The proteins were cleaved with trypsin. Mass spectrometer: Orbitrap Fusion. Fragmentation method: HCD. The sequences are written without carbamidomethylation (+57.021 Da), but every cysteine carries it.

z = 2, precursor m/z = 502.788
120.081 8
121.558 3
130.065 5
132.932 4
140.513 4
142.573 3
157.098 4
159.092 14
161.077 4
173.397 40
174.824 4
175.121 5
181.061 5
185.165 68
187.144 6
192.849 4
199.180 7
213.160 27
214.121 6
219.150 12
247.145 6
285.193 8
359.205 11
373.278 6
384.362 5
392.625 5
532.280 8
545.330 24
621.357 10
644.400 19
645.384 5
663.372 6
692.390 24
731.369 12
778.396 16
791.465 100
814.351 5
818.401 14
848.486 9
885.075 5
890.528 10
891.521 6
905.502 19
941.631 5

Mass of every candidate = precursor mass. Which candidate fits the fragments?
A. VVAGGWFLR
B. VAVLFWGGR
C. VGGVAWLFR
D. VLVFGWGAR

C
In terms of matched b and y ions, the counts are 3 for A, 2 for B, 8 for C and 3 for D.

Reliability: near certain, 99%
Fragment matches:
175.121: y1
621.357: y4
692.390: y5
791.465: y6
848.486: y7
905.502: y8
157.098: b2
214.121: b3
120.081: immonium F
159.092: immonium W